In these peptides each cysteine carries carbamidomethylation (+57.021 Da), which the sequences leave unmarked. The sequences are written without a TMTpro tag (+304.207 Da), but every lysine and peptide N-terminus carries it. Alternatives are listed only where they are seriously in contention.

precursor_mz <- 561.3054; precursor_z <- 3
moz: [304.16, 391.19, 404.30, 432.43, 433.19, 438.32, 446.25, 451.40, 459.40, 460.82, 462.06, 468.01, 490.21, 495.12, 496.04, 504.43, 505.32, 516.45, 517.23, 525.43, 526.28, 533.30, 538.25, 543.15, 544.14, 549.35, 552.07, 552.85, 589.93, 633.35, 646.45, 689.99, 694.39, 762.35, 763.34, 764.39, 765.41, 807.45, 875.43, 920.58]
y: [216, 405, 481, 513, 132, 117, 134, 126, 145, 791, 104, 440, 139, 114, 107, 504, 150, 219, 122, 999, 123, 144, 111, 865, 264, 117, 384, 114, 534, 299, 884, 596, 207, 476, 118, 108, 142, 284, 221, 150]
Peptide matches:
#1 LM[+15.9949]ELLEEISER 99%
Molecular formula: C66[13C]7H125N15[15N]2O25S; Monoisotopic mass: 1680.8929 Da; Mass error: +0.9 ppm; Matched intensity: 60%; Cleavages seen: 7 of 10; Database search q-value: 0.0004; Species: Homo sapiens; Observed mass: 1680.894 Da; Stretches of unproven order: L1-E3, E10-R11
Explained peaks:
304.16  y2
391.19  y3
504.43  y4
633.35  y5
762.35  y6
875.43  y7
438.32  y7++
495.12  y8++
694.39  b3
807.45  b4
920.58  b5
460.82  b5++
525.43  b6++
589.93  b7++
646.45  b8++
689.99  b9++
516.45  b6-H2O++
505.32  y4 isotope
763.34  y6 isotope

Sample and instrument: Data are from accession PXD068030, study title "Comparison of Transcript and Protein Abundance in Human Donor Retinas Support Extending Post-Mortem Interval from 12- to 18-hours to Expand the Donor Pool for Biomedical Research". The sample comes from Homo sapiens. Sample conditions: material: retina (macular punch inferior to fovea); mixed in multiplex: post-mortem interval 12 h and 18 h, 7 donors; fraction: high pH fraction 23% acetonitrile. The peptides come from proteins digested with trypsin. How were the spectra acquired? On Orbitrap Eclipse, using CID. Low-resolution MS/MS; allow 0.5 m/z on fragment masses.